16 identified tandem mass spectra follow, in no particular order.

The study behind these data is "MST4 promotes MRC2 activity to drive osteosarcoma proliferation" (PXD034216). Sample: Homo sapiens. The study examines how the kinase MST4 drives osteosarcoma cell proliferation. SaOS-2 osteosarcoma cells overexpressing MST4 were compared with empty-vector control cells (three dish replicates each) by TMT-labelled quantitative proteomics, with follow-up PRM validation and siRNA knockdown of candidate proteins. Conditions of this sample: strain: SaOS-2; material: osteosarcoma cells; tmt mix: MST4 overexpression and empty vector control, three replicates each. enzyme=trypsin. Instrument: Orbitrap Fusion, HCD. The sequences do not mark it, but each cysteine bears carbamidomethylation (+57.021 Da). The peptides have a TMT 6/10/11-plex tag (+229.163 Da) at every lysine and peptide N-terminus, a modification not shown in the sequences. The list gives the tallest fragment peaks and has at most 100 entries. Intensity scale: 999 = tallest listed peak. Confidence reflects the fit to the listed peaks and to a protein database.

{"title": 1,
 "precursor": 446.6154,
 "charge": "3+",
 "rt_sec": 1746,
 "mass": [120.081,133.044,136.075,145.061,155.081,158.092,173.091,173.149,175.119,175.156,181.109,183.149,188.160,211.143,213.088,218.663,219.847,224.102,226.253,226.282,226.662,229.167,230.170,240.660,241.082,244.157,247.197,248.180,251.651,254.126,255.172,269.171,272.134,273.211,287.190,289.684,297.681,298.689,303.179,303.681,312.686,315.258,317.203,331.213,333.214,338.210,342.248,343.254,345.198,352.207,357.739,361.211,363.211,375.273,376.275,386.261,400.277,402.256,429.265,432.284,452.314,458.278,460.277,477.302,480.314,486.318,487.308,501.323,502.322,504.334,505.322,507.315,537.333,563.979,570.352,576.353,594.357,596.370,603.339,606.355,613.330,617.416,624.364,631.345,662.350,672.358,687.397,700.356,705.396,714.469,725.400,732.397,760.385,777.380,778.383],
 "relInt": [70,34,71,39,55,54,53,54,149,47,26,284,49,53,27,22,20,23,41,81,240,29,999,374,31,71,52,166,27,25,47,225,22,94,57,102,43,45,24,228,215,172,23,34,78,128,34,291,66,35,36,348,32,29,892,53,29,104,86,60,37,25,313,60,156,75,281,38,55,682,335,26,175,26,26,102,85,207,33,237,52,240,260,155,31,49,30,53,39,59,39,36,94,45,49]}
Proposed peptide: IHGSPLQK [very strong, 99%]
Organism: Homo sapiens
Observed mass: 1336.824 Da
Marked peaks:
145.061: int. GS
183.149: int. PL-CO
211.143: int. PL
230.170: tag ion
240.660: b2++
244.157: y2-NH3++
269.171: b3++
303.681: b4-H2O++
312.686: b4++
315.258: a1+
343.254: b1+
352.207: b5-H2O++
357.739: y4++
361.211: b5++
376.275: y1+
452.314: a2+
480.314: b2+
487.308: y2-NH3+
504.334: y2+
537.333: b3+
596.370: a4+
606.355: b4-H2O+
617.416: y3+
624.364: b4+
714.469: y4+

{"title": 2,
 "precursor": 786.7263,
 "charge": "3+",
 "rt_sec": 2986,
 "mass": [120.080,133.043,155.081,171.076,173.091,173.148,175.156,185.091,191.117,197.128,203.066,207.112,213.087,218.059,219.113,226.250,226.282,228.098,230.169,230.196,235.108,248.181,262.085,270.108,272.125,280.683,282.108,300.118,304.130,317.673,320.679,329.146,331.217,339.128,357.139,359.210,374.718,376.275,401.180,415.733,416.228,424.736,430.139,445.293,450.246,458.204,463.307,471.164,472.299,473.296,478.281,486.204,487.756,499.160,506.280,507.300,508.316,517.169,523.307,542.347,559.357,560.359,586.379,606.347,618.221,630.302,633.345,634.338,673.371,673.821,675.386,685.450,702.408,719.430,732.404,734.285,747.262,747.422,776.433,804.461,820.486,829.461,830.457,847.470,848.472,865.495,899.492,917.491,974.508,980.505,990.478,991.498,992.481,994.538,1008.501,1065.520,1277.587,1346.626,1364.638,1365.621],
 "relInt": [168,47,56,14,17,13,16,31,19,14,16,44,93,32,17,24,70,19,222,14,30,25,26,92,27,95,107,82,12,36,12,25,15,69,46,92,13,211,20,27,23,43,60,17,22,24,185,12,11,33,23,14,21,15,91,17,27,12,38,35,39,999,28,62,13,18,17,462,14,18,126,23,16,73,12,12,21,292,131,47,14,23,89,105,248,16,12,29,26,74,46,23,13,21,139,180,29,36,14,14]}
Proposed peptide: EFQITCGPDSFATDPSK [very strong, 99%]
Organism: Homo sapiens
Observed mass: 2357.157 Da
Marked peaks:
120.080: imm. F
133.043: imm. C(cam)
155.081: int. GP
173.091: int. AT
185.091: int. PS
191.117: int. FA-CO
203.066: int. DS
207.112: int. SF-CO
213.087: int. PD
218.059: int. CG
219.113: int. FA
230.169: tag ion
235.108: int. SF
262.085: int. TC
270.108: int. GPD
280.683: y3++
282.108: int. PDS-H2O
300.118: int. PDS
331.217: a1+
357.139: int. GPDS
359.210: b1+
376.275: y1+
430.139: int. CGPD
445.293: y2-H2O+
463.307: y2+
478.281: a2+
506.280: b2+
542.347: y3-H2O+
560.359: y3+
606.347: a3+
634.338: b3+
675.386: y4+
719.430: a4+
747.422: b4+
776.433: y5+
829.461: y6-H2O+
830.457: b5-H2O+
847.470: y6+
848.472: b5+
980.505: a6+
994.538: y7+
1008.501: b6+
1065.520: b7+
1346.626: b10-H2O+
1364.638: b10+

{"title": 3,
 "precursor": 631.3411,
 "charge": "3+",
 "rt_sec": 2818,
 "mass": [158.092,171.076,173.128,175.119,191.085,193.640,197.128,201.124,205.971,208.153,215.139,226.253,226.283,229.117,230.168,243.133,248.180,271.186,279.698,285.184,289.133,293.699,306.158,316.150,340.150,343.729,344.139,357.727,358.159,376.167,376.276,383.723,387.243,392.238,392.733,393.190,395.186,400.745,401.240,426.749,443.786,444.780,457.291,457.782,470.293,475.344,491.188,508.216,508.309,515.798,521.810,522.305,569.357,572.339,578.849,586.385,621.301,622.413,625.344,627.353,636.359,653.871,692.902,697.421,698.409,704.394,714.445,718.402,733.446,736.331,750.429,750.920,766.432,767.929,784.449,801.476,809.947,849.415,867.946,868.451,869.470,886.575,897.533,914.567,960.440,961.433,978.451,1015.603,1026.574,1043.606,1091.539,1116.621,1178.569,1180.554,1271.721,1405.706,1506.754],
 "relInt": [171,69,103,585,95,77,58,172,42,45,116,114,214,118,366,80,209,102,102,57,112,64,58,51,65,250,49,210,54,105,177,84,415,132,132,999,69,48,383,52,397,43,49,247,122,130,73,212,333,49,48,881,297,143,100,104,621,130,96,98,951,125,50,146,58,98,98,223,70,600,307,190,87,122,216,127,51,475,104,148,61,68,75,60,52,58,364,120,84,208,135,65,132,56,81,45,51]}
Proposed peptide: RTVQSLEIDLDSMR [very strong, 99%]
Organism: Homo sapiens
Observed mass: 1891.001 Da
Marked peaks:
158.092: y1-NH3+
173.128: int. TV-CO
175.119: y1+
193.640: b1++
201.124: int. TV
215.139: int. LE-CO
229.117: int. ID
230.168: tag ion
243.133: int. LE
285.184: b3-NH3++
289.133: y2-NH3+
293.699: b3++
306.158: y2+
316.150: int. LDS
340.150: int. EID-H2O
357.727: b4++
358.159: int. EID
376.167: y3-NH3+
392.238: b5-H2O++
392.733: b5-NH3++
393.190: y3+
401.240: b5++
457.782: b6++
470.293: b2-NH3+
491.188: y4-NH3+
508.216: y4+
522.305: b7++
569.357: b3-NH3+
578.849: b8++
586.385: b3+
621.301: y5+
625.344: p-H2O+++
627.353: b9-H2O++
636.359: b9++
692.902: b10++
697.421: b4-NH3+
714.445: b4+
736.331: y6+
750.429: b11++
784.449: b5-NH3+
801.476: b5+
849.415: y7+
897.533: b6-NH3+
914.567: b6+
960.440: y8-H2O+
961.433: y8-NH3+
978.451: y8+
1015.603: a7+
1026.574: b7-NH3+
1043.606: b7+
1091.539: y9+
1178.569: y10+
1271.721: b9+
1405.706: y12+
1506.754: y13+

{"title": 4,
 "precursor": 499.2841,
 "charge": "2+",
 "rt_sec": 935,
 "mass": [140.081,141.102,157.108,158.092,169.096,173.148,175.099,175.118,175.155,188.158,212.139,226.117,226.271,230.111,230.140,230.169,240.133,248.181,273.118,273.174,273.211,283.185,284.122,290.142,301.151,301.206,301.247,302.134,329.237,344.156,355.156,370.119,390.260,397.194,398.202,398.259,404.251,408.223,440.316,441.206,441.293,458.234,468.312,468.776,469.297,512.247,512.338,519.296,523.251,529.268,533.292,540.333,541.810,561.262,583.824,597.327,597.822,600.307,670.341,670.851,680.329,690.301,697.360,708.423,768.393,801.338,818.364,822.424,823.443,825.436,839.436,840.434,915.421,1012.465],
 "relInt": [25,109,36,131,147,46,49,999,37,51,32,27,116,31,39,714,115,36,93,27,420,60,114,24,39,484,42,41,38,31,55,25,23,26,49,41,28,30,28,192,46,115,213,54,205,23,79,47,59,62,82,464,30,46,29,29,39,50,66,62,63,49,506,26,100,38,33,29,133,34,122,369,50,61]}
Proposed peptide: APAAPADR [very strong, 99%]
Organism: Homo sapiens
Observed mass: 996.554 Da
Marked peaks:
141.102: int. PA-CO
157.108: y1-H2O+
158.092: y1-NH3+
169.096: int. PA
175.118: y1+
230.169: tag ion
240.133: int. PAA
273.118: y2-NH3+
273.211: a1+
284.122: int. PAD
290.142: y2+
301.206: b1+
344.156: y3-NH3+
398.259: b2+
408.223: int. PAAPA
441.206: y4-NH3+
458.234: y4+
469.297: b3+
512.247: y5-NH3+
512.338: a4+
523.251: int. PAAPAD
529.268: y5+
540.333: b4+
600.307: y6+
680.329: y7-NH3+
697.360: y7+
708.423: b6+
823.443: b7+

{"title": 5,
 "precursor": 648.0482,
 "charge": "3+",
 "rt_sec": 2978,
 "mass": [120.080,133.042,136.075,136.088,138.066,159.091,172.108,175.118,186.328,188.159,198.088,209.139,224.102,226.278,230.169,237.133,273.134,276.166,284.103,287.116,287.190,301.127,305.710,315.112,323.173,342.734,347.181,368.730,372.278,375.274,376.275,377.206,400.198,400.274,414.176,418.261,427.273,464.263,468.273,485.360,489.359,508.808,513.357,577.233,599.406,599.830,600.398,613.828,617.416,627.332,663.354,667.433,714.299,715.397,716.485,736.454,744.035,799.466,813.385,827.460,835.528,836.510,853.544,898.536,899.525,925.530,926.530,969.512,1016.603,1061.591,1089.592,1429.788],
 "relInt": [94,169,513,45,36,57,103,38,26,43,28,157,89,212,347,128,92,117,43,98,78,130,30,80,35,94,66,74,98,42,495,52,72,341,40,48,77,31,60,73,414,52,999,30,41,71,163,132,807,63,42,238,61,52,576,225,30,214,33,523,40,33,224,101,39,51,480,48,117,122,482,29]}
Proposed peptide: GLLPGCVYHVQLK [very strong, 99%]
Observed mass: 1941.123 Da
Marked peaks:
133.042: imm. C(cam)
136.075: imm. Y
209.139: int. HV-CO
230.169: tag ion
237.133: int. HV
273.134: int. YH-CO
287.190: b1+
301.127: int. YH
315.112: int. PGC
372.278: a2+
376.275: y1+
400.198: int. VYH
400.274: b2+
414.176: int. PGCV
427.273: y5++
485.360: a3+
489.359: y2+
508.808: y6++
513.357: b3+
599.406: y3-H2O+
613.828: b9++
617.416: y3+
667.433: b5+
714.299: int. PGCVYH
715.397: y10++
716.485: y4+
799.466: a6+
827.460: b6+
836.510: y5-NH3+
853.544: y5+
898.536: a7+
926.530: b7+
1016.603: y6+
1061.591: a8+
1089.592: b8+
1429.788: y10+

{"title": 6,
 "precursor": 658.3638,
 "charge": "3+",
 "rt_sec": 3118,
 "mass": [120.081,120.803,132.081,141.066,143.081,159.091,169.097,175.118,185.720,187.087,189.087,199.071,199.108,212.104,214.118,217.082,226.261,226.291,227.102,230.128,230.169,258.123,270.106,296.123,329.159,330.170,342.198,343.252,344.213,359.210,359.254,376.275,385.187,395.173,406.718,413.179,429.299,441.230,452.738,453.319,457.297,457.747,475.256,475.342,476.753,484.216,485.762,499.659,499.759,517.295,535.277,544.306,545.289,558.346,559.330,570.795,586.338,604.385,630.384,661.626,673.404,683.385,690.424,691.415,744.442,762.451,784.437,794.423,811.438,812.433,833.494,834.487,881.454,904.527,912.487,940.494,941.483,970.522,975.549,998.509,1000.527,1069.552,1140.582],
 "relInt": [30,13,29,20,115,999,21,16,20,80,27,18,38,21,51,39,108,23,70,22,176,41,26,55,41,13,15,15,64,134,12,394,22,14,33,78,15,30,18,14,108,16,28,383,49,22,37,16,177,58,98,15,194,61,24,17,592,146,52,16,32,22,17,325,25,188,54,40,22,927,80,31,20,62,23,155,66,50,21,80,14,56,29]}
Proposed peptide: NLEPEWAAAASEVK [very strong, 99%]
Organism: Homo sapiens
Observed mass: 1972.070 Da
Marked peaks:
143.081: int. AA
159.091: imm. W
189.087: int. SE-CO
199.071: int. SE-H2O
199.108: int. EP-CO
214.118: int. AAA
217.082: int. SE
227.102: int. EP
230.128: int. WA-CO
230.169: tag ion
258.123: int. WA
329.159: int. WAA
344.213: b1+
359.254: y1-NH3+
376.275: y1+
395.173: int. PEW-H2O
413.179: int. PEW
429.299: a2+
457.297: b2+
475.342: y2+
484.216: int. PEWA
558.346: a3+
586.338: b3+
604.385: y3+
673.404: y4-H2O+
683.385: b4+
691.415: y4+
744.442: y5-H2O+
762.451: y5+
784.437: a5+
794.423: b5-H2O+
812.433: b5+
833.494: y6+
904.527: y7+
970.522: a6+
975.549: y8+
998.509: b6+
1069.552: b7+
1140.582: b8+

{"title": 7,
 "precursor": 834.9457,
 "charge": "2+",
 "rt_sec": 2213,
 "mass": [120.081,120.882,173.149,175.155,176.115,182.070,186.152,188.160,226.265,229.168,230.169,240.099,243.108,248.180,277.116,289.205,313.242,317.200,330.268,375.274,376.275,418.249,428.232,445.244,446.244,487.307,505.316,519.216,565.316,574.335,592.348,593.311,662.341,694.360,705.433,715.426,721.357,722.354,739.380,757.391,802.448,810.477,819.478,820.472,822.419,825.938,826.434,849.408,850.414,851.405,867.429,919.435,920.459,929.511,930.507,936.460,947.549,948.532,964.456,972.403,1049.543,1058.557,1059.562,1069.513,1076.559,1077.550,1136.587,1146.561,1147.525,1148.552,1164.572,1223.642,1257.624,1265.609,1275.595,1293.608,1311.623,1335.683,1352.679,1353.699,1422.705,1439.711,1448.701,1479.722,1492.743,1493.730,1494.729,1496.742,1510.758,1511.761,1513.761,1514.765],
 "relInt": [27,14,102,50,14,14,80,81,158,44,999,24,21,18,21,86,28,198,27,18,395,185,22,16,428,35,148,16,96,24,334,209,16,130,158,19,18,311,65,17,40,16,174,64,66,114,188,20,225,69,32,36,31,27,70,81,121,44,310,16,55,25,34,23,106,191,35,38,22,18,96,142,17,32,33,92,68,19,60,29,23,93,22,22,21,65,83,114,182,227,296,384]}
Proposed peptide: SEFEQNLSEK [very strong, 99%]
Organism: Homo sapiens
Observed mass: 1667.877 Da
Marked peaks:
120.081: imm. F
230.169: tag ion
243.108: int. QN
277.116: int. EF
289.205: a1+
317.200: b1+
376.275: y1+
418.249: a2+
428.232: b2-H2O+
446.244: b2+
487.307: y2-H2O+
505.316: y2+
519.216: int. FEQN
565.316: a3+
574.335: y3-H2O+
592.348: y3+
593.311: b3+
694.360: a4+
705.433: y4+
722.354: b4+
802.448: y5-NH3+
819.478: y5+
822.419: a5+
825.938: p-H2O++
826.434: p-NH3++
850.414: b5+
929.511: y6-H2O+
930.507: y6-NH3+
936.460: a6+
964.456: b6+
1049.543: a7+
1058.557: y7-H2O+
1059.562: y7-NH3+
1077.550: b7+
1146.561: b8-H2O+
1164.572: b8+
1223.642: y8+
1265.609: a9+
1275.595: b9-H2O+
1293.608: b9+
1352.679: y9+

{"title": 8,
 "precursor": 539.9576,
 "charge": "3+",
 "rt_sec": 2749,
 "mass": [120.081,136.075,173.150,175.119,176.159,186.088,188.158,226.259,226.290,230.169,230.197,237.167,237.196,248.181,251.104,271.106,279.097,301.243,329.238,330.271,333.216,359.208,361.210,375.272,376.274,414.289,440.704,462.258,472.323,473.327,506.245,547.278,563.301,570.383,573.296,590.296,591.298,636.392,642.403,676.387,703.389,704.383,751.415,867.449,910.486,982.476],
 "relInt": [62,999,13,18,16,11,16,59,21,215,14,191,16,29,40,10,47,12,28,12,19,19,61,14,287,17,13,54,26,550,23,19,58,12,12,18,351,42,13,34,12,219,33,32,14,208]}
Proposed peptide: MTELYDYPK [very strong, 99%]
Organism: Homo sapiens
Observed mass: 1616.851 Da
Marked peaks:
136.075: imm. Y
230.169: tag ion
237.167: y2++
251.104: int. YD-CO
279.097: int. YD
333.216: a1+
361.210: b1+
376.274: y1+
462.258: b2+
473.327: y2+
563.301: a3+
591.298: b3+
636.392: y3+
676.387: a4+
704.383: b4+
751.415: y4+
867.449: b5+
982.476: b6+

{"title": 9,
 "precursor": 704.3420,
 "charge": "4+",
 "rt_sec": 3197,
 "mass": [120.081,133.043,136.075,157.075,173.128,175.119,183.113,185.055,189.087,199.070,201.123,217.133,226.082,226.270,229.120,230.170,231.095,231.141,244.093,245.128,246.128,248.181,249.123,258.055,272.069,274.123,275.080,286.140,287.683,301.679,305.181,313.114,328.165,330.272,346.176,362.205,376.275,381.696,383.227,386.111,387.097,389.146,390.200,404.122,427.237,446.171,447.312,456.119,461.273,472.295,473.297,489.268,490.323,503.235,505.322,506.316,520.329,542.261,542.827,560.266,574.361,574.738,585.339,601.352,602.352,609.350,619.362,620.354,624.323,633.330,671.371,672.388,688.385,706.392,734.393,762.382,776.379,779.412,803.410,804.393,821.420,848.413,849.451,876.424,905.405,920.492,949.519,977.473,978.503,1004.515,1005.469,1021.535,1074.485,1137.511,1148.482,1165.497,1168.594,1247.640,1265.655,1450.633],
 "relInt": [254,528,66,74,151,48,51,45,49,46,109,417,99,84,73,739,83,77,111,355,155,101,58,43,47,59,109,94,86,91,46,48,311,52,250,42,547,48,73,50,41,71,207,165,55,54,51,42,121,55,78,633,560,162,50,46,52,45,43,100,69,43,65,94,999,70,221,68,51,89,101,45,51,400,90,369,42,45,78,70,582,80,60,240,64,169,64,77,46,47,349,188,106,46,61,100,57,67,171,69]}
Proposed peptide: CVICNECLDGVPFTVDSENK [very strong, 99%]
Organism: Homo sapiens
Observed mass: 2813.339 Da
Marked peaks:
120.081: imm. F
133.043: imm. C(cam)
173.128: int. TV-CO
183.113: int. TV-H2O
201.123: int. TV
217.133: int. PF-CO
226.082: int. NE-H2O
230.170: tag ion
244.093: int. NE
245.128: int. PF
246.128: int. IC-CO
249.123: int. FT
274.123: int. IC
275.080: int. CN
286.140: int. LDG
328.165: int. PFT-H2O
346.176: int. PFT
362.205: a1+
376.275: y1+
386.111: int. CNE-H2O
389.146: int. CLD
390.200: b1+
404.122: int. CNE
446.171: int. CLDG
461.273: a2+
489.268: b2+
490.323: y2+
574.361: a3+
601.352: y3-H2O+
602.352: b3+
619.362: y3+
624.323: y9-H2O++
633.330: y9++
688.385: y4-H2O+
706.392: y4+
734.393: a4+
762.382: b4+
803.410: y5-H2O+
804.393: y5-NH3+
821.420: y5+
876.424: b5+
920.492: y6+
977.473: a6+
1004.515: y7-NH3+
1005.469: b6+
1021.535: y7+
1137.511: a7+
1148.482: b7-NH3+
1165.497: b7+
1168.594: y8+
1247.640: y9-H2O+
1265.655: y9+
1450.633: b10+

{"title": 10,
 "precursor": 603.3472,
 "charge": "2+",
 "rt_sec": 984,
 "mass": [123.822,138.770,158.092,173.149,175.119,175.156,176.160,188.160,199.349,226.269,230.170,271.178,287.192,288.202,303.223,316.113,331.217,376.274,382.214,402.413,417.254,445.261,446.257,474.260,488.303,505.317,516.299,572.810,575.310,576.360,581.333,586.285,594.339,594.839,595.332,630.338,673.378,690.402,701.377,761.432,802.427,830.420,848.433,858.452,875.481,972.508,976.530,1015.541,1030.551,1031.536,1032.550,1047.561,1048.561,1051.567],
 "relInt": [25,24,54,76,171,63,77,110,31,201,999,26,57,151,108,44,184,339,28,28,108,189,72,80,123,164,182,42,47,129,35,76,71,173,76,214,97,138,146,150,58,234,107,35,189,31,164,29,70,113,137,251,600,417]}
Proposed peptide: TNANAEK [very strong, 99%]
Organism: Homo sapiens
Observed mass: 1204.680 Da
Marked peaks:
230.170: tag ion
303.223: a1+
331.217: b1+
376.274: y1+
445.261: b2+
488.303: a3+
505.317: y2+
516.299: b3+
576.360: y3+
594.339: p-H2O++
594.839: p-NH3++
630.338: b4+
673.378: y4-NH3+
690.402: y4+
701.377: b5+
761.432: y5+
802.427: a6+
830.420: b6+
858.452: y6-NH3+
875.481: y6+

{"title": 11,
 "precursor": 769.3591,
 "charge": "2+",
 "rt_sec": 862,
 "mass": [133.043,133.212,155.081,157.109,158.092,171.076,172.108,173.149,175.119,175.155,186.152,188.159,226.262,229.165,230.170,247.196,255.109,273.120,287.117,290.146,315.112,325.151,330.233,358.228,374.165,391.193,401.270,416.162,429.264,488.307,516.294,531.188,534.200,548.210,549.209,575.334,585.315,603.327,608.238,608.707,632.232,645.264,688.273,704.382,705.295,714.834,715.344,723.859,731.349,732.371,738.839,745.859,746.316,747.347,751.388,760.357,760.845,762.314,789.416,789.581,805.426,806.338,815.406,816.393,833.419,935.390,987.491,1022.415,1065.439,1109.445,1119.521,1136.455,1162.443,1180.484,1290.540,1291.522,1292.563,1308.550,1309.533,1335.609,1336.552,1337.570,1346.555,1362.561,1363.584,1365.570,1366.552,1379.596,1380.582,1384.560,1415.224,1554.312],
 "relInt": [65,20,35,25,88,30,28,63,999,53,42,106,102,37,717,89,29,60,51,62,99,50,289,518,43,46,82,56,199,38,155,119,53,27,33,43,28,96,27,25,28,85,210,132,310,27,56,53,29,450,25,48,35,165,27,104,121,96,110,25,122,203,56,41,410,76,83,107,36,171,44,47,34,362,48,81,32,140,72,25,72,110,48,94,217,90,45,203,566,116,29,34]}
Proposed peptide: QASSETPGCTDR [very strong, 99%]
Organism: Homo sapiens
Observed mass: 1536.704 Da
Marked peaks:
133.043: imm. C(cam)
155.081: int. PG
157.109: y1-H2O+
158.092: y1-NH3+
175.119: y1+
230.170: tag ion
273.120: y2-NH3+
290.146: y2+
315.112: int. PGC
330.233: a1+
358.228: b1+
374.165: y3-NH3+
391.193: y3+
401.270: a2+
429.264: b2+
488.307: a3+
516.294: b3+
531.188: int. PGCTD
534.200: y4-NH3+
575.334: a4+
585.315: b4-H2O+
603.327: b4+
608.238: y5+
688.273: y6-NH3+
705.295: y6+
715.344: b5-NH3+
732.371: b5+
760.357: p-H2O++
760.845: p-NH3++
805.426: a6+
806.338: y7+
815.406: b6-H2O+
816.393: b6-NH3+
833.419: b6+
935.390: y8+
987.491: b8+
1022.415: y9+
1109.445: y10+
1180.484: y11+
1346.555: b11-NH3+
1363.584: b11+

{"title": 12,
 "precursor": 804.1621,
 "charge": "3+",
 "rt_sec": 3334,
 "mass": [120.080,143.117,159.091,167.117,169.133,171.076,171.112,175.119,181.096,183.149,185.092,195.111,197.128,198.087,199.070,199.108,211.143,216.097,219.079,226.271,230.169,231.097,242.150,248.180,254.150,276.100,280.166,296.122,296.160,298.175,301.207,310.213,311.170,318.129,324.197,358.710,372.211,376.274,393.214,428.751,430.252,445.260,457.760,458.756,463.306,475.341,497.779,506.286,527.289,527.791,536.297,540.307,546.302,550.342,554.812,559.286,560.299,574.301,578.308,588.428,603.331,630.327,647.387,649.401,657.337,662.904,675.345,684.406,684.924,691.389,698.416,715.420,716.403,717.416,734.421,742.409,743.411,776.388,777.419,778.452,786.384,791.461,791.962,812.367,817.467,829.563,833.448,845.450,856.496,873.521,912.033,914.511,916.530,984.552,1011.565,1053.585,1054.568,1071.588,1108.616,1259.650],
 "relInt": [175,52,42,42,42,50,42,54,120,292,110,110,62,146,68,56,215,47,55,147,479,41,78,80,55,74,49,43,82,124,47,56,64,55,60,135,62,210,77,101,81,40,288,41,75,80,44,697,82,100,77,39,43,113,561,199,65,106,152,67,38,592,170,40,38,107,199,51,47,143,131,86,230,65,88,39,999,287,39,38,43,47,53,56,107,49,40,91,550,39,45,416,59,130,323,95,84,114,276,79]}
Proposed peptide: NTLKPSPQAWLQLVK [strong, 90%]
Organism: Homo sapiens
Observed mass: 2409.464 Da
Marked peaks:
159.091: imm. W
230.169: tag ion
376.274: y1+
445.260: b2+
475.341: y2+
550.342: b6++
588.428: y3+
662.904: b8++
698.416: b9++
791.461: b10++
791.962: b10++ isotope
829.563: y5+
912.033: b12++

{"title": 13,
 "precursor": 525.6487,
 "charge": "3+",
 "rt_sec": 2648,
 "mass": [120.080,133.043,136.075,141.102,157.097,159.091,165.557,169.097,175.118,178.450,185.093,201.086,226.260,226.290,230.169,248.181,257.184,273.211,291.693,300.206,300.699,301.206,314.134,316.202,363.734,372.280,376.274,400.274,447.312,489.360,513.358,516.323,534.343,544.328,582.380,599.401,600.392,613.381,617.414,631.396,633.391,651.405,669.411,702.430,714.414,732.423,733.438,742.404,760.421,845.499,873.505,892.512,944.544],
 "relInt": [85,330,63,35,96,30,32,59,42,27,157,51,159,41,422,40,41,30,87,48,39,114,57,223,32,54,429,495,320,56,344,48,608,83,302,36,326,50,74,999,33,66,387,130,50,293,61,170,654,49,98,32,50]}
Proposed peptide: AVLSCIAPSAK [very strong, 99%]
Organism: Homo sapiens
Observed mass: 1573.924 Da
Marked peaks:
133.043: imm. C(cam)
141.102: int. AP-CO
157.097: int. PS-CO
169.097: int. AP
185.093: int. PS
230.169: tag ion
273.211: a1+
301.206: b1+
316.202: y4++
372.280: a2+
376.274: y1+
400.274: b2+
447.312: y2+
513.358: b3+
534.343: y3+
582.380: b4-H2O+
600.392: b4+
613.381: y4-H2O+
631.396: y4+
702.430: y5+
732.423: a5+
742.404: b5-H2O+
760.421: b5+
873.505: b6+
944.544: b7+

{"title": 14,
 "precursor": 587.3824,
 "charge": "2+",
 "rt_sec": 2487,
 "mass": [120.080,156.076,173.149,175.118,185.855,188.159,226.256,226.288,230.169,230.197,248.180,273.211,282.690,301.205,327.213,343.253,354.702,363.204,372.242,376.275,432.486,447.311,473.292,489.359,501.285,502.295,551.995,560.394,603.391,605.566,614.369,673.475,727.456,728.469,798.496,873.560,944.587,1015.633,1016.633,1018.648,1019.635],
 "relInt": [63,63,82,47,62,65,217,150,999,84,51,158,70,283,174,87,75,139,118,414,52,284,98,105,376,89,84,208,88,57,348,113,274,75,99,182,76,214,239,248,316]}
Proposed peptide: AAELLAK [strong, 95%]
Observed mass: 1172.750 Da
Marked peaks:
230.169: tag ion
273.211: a1+
301.205: b1+
372.242: b2+
376.275: y1+
447.311: y2+
473.292: a3+
501.285: b3+
560.394: y3+
614.369: b4+
673.475: y4+
727.456: b5+
798.496: b6+
873.560: y6+

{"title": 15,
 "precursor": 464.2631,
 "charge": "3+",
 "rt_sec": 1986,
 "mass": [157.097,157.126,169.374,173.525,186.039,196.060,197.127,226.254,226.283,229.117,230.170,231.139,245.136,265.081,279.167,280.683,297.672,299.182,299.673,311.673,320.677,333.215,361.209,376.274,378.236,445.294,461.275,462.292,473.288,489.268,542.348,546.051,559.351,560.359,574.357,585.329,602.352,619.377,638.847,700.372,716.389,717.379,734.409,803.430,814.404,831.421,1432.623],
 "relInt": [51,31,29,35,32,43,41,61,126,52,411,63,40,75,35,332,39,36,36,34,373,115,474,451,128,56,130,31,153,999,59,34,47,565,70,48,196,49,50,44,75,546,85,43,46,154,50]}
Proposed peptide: MQLDNPSK [very strong, 99%]
Organism: Homo sapiens
Observed mass: 1389.767 Da
Marked peaks:
229.117: int. LD
230.170: tag ion
280.683: y3++
333.215: a1+
361.209: b1+
376.274: y1+
445.294: y2-H2O+
461.275: a2+
489.268: b2+
542.348: y3-H2O+
560.359: y3+
574.357: a3+
585.329: b3-NH3+
602.352: b3+
717.379: b4+
803.430: a5+
831.421: b5+

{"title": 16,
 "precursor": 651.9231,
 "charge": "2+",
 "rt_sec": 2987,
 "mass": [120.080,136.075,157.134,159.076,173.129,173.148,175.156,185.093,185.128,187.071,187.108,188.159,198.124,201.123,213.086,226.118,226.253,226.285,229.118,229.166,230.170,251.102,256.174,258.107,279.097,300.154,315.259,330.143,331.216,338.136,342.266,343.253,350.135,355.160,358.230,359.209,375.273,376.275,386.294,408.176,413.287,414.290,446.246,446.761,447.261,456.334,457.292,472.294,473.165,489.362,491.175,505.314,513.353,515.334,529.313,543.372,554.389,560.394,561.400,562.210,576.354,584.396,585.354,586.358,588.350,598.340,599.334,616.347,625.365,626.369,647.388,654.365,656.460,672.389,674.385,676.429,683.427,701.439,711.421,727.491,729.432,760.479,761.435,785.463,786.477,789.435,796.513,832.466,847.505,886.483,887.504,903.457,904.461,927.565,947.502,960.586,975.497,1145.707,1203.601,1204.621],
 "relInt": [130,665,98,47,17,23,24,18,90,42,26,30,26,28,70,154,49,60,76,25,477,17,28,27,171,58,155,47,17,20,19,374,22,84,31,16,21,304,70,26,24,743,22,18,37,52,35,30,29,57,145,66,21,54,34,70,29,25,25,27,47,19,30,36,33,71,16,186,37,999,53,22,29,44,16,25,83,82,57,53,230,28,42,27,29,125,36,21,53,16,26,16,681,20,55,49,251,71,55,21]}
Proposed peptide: ILSLAAEK [very strong, 99%]
Organism: Homo sapiens
Observed mass: 1301.832 Da
Marked peaks:
230.170: tag ion
315.259: a1+
343.253: b1+
376.275: y1+
456.334: b2+
472.294: y7-NH3++
505.314: y2+
543.372: b3+
576.354: y3+
647.388: y4+
656.460: b4+
727.491: b5+
760.479: y5+
847.505: y6+
927.565: b7+
960.586: y7+